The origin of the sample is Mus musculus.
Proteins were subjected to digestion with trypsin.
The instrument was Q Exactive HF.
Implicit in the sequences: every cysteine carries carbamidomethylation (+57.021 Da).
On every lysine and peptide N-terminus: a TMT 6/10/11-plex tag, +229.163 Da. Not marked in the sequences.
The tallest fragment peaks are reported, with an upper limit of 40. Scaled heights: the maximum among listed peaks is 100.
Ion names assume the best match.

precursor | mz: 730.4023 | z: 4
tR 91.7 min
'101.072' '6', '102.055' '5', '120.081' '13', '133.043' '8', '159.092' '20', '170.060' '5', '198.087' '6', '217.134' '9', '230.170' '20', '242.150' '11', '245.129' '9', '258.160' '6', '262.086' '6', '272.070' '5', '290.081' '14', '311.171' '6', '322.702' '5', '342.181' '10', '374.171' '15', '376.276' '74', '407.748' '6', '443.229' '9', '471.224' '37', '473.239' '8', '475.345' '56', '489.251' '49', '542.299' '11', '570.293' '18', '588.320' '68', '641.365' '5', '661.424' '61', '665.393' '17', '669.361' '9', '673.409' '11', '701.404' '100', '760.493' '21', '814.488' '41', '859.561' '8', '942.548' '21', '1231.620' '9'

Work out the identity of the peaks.
imm Q: 101.072
imm E: 102.055
imm F: 120.081
imm C(cam): 133.043
imm W: 159.092
int PF-CO: 217.134
tag ion: 230.170
int LQ: 242.150
int PF: 245.129
int CE-CO: 262.086
int CE-H2O: 272.070
int CE: 290.081
y3-NH3++: 322.702
int PPF: 342.181
int PFE: 374.171
y1+: 376.276
int TPPF: 443.229
int PPFE: 471.224
int PFEV: 473.239
y2+: 475.345
b3+: 489.251
int PPFEV: 570.293
b4+: 588.320
y3+: 661.424
y9++: 665.393
int PPFEVV: 669.361
a5+: 673.409
b5+: 701.404
y4+: 760.493
b6+: 814.488
y5+: 859.561
b7+: 942.548
b9+: 1231.620

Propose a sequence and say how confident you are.
GSDVILQCEISGTPPFEVVWVK
Certainty: almost certain

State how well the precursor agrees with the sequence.
The m/z calculates to 730.3989, so the error is +4.6 ppm.

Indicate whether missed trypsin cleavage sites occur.
Zero missed sites.

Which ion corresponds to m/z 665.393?
At m/z 665.393: y9++, corresponding to the last 9 residues (PPFEVVWVK), charge 2+.